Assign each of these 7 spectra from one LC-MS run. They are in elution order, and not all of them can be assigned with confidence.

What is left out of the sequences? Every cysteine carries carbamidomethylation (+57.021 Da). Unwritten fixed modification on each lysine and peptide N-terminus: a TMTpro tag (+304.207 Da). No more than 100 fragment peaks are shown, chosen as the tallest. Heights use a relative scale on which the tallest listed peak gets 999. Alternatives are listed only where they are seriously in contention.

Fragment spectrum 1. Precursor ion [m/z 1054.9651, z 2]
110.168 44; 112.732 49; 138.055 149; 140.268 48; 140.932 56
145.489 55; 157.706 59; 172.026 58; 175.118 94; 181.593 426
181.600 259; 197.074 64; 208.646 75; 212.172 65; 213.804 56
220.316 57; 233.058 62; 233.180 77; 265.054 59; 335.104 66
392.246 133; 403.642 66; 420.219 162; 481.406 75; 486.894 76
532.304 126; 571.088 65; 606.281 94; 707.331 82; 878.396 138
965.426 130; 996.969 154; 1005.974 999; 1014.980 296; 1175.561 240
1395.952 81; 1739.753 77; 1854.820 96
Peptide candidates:
1. SAS[Phospho]CGSPLSGNTGEGTSR - 0.70
2. SASCGS[Phospho]PLSGNTGEGTSR - 0.30
Same sequence; the site is what is uncertain.
Protein's organism: Mus musculus
Peak annotations (top candidate):
175.118 y(1)
392.246 b(1)
420.219 y(4)
532.304 b(3)-98
606.281 y(6)
707.331 y(7)
878.396 y(9)
965.426 y(10)
1005.974 p-98^2+
1175.561 y(12)

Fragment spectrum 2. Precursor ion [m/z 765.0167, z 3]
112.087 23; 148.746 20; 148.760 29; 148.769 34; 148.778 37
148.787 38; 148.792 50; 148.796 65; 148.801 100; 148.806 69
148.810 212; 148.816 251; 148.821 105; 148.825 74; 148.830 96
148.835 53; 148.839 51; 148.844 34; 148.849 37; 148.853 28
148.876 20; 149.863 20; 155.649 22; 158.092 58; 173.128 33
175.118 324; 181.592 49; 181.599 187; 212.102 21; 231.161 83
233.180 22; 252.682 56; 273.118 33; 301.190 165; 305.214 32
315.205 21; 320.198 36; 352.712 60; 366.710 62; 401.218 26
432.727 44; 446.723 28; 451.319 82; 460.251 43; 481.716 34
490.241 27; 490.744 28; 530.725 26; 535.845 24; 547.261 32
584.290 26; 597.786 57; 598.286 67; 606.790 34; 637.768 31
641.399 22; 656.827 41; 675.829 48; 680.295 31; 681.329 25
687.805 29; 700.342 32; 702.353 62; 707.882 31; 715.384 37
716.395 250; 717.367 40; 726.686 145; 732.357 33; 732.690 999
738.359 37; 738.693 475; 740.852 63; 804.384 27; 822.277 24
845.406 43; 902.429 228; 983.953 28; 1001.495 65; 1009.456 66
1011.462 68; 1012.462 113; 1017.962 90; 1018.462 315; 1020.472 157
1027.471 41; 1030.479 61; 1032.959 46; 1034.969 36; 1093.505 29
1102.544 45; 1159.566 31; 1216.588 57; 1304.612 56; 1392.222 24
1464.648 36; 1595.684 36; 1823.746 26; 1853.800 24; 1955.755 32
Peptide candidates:
1. RAS[Phospho]MCSGGTVGEQQGLDR - 0.99
Bond coverage: 9 of 17 | Protein's organism: Mus musculus
Peak annotations:
112.087 imm. R-17
158.092 y(1)-17
175.118 y(1)
231.161 b(1)^2+
273.118 y(2)-17
301.190 b(3)-98^2+
305.214 intact tag
366.710 b(4)-98^2+
446.723 b(5)-98^2+
460.251 y(4)
490.241 b(6)-98^2+
490.744 b(6)-98^2+ isotope
547.261 b(8)-98^2+
597.786 b(9)-98^2+
598.286 b(9)-98^2+ isotope
637.768 b(9)-18^2+
675.829 b(11)-98^2+
732.357 p-98^3+
804.384 b(13)-98^2+
845.406 y(7)
902.429 y(8)
1001.495 y(9)
1102.544 y(10)
1159.566 y(11)
1216.588 y(12)

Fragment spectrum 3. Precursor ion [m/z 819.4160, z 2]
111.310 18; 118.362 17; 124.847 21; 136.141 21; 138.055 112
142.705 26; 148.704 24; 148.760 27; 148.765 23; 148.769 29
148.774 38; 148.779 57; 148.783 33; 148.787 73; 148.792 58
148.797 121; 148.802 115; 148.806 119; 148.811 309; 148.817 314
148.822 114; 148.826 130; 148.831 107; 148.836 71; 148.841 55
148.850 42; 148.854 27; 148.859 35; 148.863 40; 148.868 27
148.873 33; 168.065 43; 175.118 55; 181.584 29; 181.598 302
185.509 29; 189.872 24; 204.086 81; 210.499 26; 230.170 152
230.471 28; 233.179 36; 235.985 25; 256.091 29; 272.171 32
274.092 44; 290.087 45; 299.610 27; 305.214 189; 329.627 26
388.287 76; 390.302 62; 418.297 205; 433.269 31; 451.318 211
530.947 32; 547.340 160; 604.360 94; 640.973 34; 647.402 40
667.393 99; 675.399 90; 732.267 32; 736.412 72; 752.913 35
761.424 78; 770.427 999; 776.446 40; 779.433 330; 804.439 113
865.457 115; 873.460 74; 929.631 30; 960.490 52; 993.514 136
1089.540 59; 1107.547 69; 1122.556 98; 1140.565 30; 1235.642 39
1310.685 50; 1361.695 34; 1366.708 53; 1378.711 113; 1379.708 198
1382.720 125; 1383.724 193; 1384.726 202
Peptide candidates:
1. LEGAES[Phospho]SEK - 0.98
Bond coverage: 7 of 8 | Protein's organism: Mus musculus
Peak annotations:
305.214 intact tag
390.302 a(1)
418.297 b(1)
451.318 y(1)
547.340 b(2)
604.360 b(3)
647.402 a(4)
667.393 y(3)
675.399 b(4)
736.412 y(4)-98
770.427 p-98^2+
776.446 a(5)
804.439 b(5)
865.457 y(5)-98
873.460 b(6)-98
960.490 b(7)-98
993.514 y(7)-98
1089.540 b(8)-98
1122.556 y(8)-98

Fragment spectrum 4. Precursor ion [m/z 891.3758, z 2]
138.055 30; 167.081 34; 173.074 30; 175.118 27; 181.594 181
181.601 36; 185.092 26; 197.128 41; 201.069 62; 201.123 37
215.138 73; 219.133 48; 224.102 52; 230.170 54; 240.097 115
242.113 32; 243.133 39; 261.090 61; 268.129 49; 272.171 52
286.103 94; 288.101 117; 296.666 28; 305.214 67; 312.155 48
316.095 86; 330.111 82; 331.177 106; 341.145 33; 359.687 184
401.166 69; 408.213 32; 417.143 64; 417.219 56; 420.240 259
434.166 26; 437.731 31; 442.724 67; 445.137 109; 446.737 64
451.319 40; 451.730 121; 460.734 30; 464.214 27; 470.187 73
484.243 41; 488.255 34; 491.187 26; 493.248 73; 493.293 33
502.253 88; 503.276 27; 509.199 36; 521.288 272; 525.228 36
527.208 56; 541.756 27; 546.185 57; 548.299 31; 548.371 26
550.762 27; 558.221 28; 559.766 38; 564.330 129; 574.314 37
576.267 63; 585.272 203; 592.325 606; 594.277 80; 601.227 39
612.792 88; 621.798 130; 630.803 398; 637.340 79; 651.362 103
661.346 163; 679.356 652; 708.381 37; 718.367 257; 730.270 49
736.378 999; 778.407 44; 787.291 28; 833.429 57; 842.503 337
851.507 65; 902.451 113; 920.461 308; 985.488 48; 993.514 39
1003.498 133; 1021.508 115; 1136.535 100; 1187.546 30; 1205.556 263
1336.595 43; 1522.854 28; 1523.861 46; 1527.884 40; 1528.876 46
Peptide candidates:
1. DTASGPSTDS[Phospho]MELS - 0.98
Bond coverage: 10 of 13 | Protein's organism: Mus musculus
Peak annotations:
167.081 PS-18 internal
185.092 PS internal
201.123 y(2)-18
215.138 EL-28 internal
219.133 y(2)
224.102 SGP-18 internal
242.113 SGP internal
243.133 EL internal
261.090 ME internal
305.214 intact tag
401.166 PSTD internal
420.240 b(1)
493.293 a(2)
503.276 b(2)-18
521.288 b(2)
564.330 a(3)
574.314 b(3)-18
592.325 b(3)
651.362 a(4)
661.346 b(4)-18
679.356 b(4)
708.381 a(5)
718.367 b(5)-18
736.378 b(5)
833.429 b(6)
902.451 b(7)-18
920.461 b(7)
993.514 a(8)
1003.498 b(8)-18
1021.508 b(8)
1136.535 b(9)
1205.556 b(10)-98
1336.595 b(11)-98

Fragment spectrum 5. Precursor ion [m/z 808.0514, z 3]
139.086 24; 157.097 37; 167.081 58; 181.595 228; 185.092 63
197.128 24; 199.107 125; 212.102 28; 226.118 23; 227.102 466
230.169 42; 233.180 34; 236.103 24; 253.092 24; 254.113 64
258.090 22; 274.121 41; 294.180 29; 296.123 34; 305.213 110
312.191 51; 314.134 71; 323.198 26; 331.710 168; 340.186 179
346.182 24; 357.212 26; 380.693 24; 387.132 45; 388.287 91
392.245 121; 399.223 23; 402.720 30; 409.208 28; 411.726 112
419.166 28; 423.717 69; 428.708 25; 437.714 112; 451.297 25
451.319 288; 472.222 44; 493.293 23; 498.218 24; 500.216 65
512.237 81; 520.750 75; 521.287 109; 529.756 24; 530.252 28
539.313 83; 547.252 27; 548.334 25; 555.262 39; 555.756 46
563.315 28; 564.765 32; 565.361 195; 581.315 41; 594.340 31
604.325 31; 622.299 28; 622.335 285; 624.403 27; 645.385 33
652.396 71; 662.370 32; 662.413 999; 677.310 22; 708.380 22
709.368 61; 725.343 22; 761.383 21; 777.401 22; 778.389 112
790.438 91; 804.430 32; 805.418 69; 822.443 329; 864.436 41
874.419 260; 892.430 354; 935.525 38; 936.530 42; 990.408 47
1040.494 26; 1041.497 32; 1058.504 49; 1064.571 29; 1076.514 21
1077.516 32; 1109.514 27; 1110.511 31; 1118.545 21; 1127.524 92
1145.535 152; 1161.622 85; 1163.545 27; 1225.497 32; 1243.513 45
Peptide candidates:
1. SETSS[Phospho]NPSSPEICPNK - 0.90
2. SETS[Phospho]SNPSSPEICPNK - 0.05
Same sequence; the site is what is uncertain.
Bond coverage: 12 of 15 | Protein's organism: Mus musculus
Peak annotations (top candidate):
157.097 PS-28 internal
167.081 PS-18 internal
185.092 PS internal
199.107 PE-28 internal
212.102 NP internal
227.102 PE internal
258.090 CP internal
274.121 IC internal
296.123 SPE-18 internal
305.213 intact tag
314.134 SPE internal
323.198 y(3)-17^2+
331.710 y(3)^2+
340.186 PEI internal
392.245 b(1)
411.726 y(4)^2+
451.319 y(1)
493.293 a(2)
498.218 PSSPE internal
500.216 PEIC internal
521.287 b(2)
548.334 y(2)-17
565.361 y(2)
581.315 y(7)^2+
594.340 a(3)
604.325 b(3)-18
622.335 b(3)
645.385 y(3)-17
662.413 y(3)
709.368 b(4)
778.389 b(5)-98
804.430 y(4)-18
805.418 y(4)-17
822.443 y(4)
892.430 b(6)-98
935.525 y(5)
936.530 y(5) isotope
990.408 b(6)
1064.571 y(6)
1076.514 b(8)-98
1161.622 y(7)
1163.545 b(9)-98
1243.513 b(9)-18

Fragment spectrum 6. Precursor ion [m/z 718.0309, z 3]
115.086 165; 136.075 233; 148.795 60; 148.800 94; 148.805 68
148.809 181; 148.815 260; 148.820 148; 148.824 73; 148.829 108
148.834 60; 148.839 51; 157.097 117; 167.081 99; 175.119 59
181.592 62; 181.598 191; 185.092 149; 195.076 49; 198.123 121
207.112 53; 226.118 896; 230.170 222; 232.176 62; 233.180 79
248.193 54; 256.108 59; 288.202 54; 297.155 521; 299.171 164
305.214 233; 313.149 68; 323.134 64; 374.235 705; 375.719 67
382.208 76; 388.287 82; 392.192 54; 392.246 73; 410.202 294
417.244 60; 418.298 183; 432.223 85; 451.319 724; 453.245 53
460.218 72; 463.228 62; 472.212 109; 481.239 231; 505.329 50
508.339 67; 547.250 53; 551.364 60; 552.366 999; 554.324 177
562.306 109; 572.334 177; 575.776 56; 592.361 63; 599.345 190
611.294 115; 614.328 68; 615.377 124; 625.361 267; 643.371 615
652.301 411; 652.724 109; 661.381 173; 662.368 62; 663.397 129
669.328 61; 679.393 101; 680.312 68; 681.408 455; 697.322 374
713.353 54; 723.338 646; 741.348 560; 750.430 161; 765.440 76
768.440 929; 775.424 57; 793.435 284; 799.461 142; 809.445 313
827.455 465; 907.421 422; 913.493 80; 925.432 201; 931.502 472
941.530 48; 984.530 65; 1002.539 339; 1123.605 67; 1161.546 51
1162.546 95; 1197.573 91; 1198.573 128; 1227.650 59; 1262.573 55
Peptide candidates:
1. S[Phospho]PTAPSPQAYSETK - 0.99
Bond coverage: 9 of 13 | Protein's organism: Mus musculus
Peak annotations:
136.075 imm. Y
157.097 PS-28 internal
167.081 PS-18 internal
185.092 PS internal
198.123 PQ-28 internal
226.118 PQ internal
297.155 PQA internal
305.214 intact tag
313.149 SPQ internal
375.719 y(4)-18^2+
410.202 PSPQ internal
451.319 y(1)
460.218 PQAY internal
472.212 b(1)
481.239 PSPQA internal
547.250 PQAYS internal
552.366 y(2)
572.334 b(3)-98
614.328 y(8)^2+
643.371 b(4)-98
652.301 b(3)-18
663.397 y(3)-18
681.408 y(3)
713.353 a(4)
723.338 b(4)-18
741.348 b(4)
750.430 y(4)-18
768.440 y(4)
827.455 b(6)-98
907.421 b(6)-18
913.493 y(5)-18
925.432 b(6)
931.502 y(5)
984.530 y(6)-18
1002.539 y(6)
1123.605 b(9)-98
1227.650 y(8)

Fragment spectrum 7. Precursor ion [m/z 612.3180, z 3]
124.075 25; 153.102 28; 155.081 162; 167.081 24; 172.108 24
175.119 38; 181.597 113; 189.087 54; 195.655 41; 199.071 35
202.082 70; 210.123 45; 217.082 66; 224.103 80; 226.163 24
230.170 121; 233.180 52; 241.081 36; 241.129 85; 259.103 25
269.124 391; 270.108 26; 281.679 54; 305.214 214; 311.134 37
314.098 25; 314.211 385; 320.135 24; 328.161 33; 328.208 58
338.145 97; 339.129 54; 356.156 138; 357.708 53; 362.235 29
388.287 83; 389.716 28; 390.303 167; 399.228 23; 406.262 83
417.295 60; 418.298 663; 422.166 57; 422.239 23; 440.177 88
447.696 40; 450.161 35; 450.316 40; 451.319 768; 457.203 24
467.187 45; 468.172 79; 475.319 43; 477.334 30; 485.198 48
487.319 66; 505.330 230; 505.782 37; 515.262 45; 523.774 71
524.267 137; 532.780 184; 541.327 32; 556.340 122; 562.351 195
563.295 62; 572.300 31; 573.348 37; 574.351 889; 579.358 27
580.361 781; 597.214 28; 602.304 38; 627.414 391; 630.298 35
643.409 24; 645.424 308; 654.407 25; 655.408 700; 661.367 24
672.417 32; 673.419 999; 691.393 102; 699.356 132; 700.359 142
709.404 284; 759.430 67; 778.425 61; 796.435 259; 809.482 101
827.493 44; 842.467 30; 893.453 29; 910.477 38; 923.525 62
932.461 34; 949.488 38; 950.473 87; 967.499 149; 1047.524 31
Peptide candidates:
1. ISS[Phospho]VPGNSEEK - 0.98
Bond coverage: 9 of 10 | Protein's organism: Mus musculus
Peak annotations:
155.081 PG internal
189.087 SE-28 internal
199.071 SE-18 internal
202.082 NS internal
217.082 SE internal
226.163 y(1)^2+
259.103 GNS internal
269.124 PGN internal
281.679 y(2)-18^2+
305.214 intact tag
356.156 PGNS internal
389.716 y(4)-18^2+
390.303 a(1)
418.298 b(1)
451.319 y(1)
477.334 a(2)
485.198 PGNSE internal
487.319 b(2)-18
505.330 b(2)
523.774 y(7)-18^2+
524.267 y(7)-17^2+
532.780 y(7)^2+
562.351 y(2)-18
574.351 b(3)-98
580.361 y(2)
673.419 b(4)-98
691.393 y(3)-18
709.404 y(3)
778.425 y(4)-18
796.435 y(4)
827.493 b(6)-98
893.453 y(5)-17
910.477 y(5)
949.488 y(6)-18
950.473 y(6)-17
967.499 y(6)
1047.524 y(7)-17

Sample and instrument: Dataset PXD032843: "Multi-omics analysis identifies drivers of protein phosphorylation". The sample was obtained from Mus musculus. Urea lysis, reduction/alkylation, Lys-C/trypsin digestion, TMT16plex (heart, kidney) or TMT11plex (liver) labelling with pooled reference channel, Fe-NTA phosphopeptide enrichment; nanoLC on Orbitrap Eclipse/Lumos, SPS-MS3, FAIMS. The sample: strain: Collaborative Cross strains (mixed in multiplex); material: heart; treatment: fasted 6 hours; extract: Fe-NTA phosphopeptide enrichment; multiplexed samples: male and female mice of 58 Collaborative Cross strains plus pooled reference. Digestion was done with trypsin. Precursors were fragmented using HCD.